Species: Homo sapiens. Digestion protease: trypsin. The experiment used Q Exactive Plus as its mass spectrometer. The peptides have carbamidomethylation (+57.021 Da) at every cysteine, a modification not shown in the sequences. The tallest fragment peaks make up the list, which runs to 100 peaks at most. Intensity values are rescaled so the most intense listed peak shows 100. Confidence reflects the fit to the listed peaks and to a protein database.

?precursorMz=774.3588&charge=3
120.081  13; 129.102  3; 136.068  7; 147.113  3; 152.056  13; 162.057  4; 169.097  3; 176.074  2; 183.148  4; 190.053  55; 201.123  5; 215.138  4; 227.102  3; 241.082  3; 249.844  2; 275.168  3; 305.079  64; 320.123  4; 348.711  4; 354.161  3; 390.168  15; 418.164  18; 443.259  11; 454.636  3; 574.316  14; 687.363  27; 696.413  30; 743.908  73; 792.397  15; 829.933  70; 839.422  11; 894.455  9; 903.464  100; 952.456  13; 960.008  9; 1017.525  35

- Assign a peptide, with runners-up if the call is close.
  [Acetyl]-M[Oxidation]DLFGDLPEPERS[Phospho]PRPAAGK 99%

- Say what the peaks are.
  [(120.081, "Imm-F"), (129.102, "y1-H2O"), (147.113, "y1"), (162.057, "a1"), (169.097, "int. PA"), (190.053, "b1"), (227.102, "int. PE"), (241.082, "b2-CH4SO"), (275.168, "y3"), (305.079, "b2"), (320.123, "int. FGD"), (348.711, "y7 2+"), (390.168, "a3"), (418.164, "b3"), (443.259, "y5"), (574.316, "y11-H3PO4 2+"), (687.363, "y13-H3PO4 2+"), (696.413, "y7"), (743.908, "y14-H3PO4 2+"), (829.933, "y16-H3PO4 2+"), (903.464, "y17-H3PO4 2+"), (952.456, "y17 2+"), (960.008, "y18-H3PO4 2+"), (1017.525, "y19-H3PO4 2+")]